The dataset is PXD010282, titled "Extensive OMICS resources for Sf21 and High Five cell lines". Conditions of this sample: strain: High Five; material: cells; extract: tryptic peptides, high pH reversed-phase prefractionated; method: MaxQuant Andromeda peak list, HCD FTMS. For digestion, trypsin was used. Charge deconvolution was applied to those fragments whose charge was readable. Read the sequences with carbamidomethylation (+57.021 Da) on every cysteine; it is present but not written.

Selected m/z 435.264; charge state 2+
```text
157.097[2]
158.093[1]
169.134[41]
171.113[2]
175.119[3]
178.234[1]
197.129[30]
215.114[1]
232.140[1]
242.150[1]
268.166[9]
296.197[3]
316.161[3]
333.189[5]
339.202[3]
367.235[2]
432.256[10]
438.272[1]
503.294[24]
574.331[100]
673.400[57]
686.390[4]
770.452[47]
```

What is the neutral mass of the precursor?
868.513 Da; that is (m/z − 1.00728) times 2.

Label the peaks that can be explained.
y1 (175.119); y2 (232.140); y3 (333.189); y4 (432.256); y5 (503.294); y6 (574.331); y7 (673.400); y8 (770.452); b2 (197.129); b3 (296.197); b4 (367.235); b5 (438.272); y1-NH3 (158.093); y2-NH3 (215.114); y3-NH3 (316.161); a2 (169.134); internal VA (171.113); internal VAA (242.150); internal PVA (268.166); internal PVAA (339.202)

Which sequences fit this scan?
VPVAAVTGR
Match probability: 99%

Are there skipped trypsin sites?
Count: 0.

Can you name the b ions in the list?
b2, b3, b4 and b5.